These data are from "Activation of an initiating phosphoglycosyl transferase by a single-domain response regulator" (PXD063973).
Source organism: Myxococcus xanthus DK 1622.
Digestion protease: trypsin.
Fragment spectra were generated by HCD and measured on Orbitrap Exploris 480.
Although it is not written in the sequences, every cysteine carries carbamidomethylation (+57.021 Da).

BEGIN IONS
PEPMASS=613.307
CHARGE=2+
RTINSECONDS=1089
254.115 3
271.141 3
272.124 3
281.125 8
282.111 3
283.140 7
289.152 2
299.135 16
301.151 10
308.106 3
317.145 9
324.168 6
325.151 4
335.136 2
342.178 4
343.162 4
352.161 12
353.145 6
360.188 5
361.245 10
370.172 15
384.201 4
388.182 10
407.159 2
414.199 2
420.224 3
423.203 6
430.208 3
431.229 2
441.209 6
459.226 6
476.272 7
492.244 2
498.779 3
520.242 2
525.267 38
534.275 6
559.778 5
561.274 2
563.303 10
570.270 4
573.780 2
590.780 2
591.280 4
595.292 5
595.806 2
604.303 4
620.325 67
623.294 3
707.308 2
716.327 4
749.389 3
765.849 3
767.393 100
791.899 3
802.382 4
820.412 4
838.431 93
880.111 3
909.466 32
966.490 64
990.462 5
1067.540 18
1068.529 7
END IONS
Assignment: ASTGAAFGSDLTK (near certain)
Molecular formula: C52H84N14O20
Explained intensity: 76%
Backbone bonds with an ion: 9 of 12
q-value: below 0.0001
Protein: DUF262 domain-containing protein (MXAN_0599, Q1DEQ6)
Neutral mass: 1224.599 Da
Order taken from the database: A1-S2, L11-K13
Identified fragments: a4 = 289.152, b4-18 = 299.135, TGAA internal = 301.151, b4 = 317.145, a5 = 360.188, y3 = 361.245, b5-18 = 370.172, y7(2+) = 384.201, b5 = 388.182, FGSD internal = 407.159, b6-18 = 441.209, y4 = 476.272, y11-18(2+) = 525.267, y11(2+) = 534.275, y5 = 563.303, p-18(2+) = 604.303, y6 = 620.325, y7-18 = 749.389, y7 = 767.393, y8 = 838.431, y9 = 909.466, y10 = 966.490, y11 = 1067.540